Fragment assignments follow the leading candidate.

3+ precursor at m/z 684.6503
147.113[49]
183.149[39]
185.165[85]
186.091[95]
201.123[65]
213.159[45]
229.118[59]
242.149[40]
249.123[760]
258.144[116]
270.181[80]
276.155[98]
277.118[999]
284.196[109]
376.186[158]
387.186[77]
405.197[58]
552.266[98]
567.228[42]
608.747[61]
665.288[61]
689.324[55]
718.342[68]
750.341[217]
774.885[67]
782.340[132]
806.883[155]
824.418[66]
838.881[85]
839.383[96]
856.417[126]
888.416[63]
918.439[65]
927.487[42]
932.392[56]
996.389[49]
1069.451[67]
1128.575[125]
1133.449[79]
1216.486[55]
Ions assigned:
- y1, 147.113
- int. VL-CO, 185.165
- int. EV-CO, 201.123
- int. VL, 213.159
- int. EV, 229.118
- a2, 249.123
- y2-H2O, 258.144
- int. VLG, 270.181
- y2, 276.155
- b2, 277.118
- int. LGL, 284.196
- b3, 376.186
- y3-H2O, 387.186
- y3, 405.197
- y4, 552.266
- y8++, 567.228
- y5, 689.324
- y12-CH4SO++, 750.341
- y12++, 782.340
- y13-CH4SO++, 806.883
- y13++, 838.881
- y13++ 13C, 839.383
- y14-CH4SO++, 856.417
- y14++, 888.416
- y7-CH4SO, 932.392
- y7, 996.389
- y8-CH4SO, 1069.451
- y8, 1133.449
- y9-CH4SO, 1216.486
Sequence: FEVLGLLM(ox)HC(cam)M(ox)HFEEK [very high, 99%]
Modified residues: oxidation on M8, carbamidomethylation on C10 and oxidation on M11; Formula: C91H138N22O26S3; Calculated mass: 2050.9315 Da; Error: -1.2 ppm; Intensity explained: 85%; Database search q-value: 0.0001; Protein: Biotin and thiamin synthesis associated (Cthe_0654, A3DD60); Residues: 240-255; Protein's organism: Acetivibrio thermocellus; Neutral mass: 2050.929 Da; Residues the ladder does not order: F1-E2, G5-M8, C10-M11

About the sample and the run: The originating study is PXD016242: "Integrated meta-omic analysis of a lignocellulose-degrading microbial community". Experimental condition: organism: SEM1b microbial consortium (Ruminiclostridium thermocellum, Coprothermobacter proteolyticus, Methanothermobacter thermautotrophicus and others); material: cells from culture; medium: spruce cellulose medium; time: 18 h. Protease: trypsin. How were the spectra acquired? On Q Exactive, using HCD.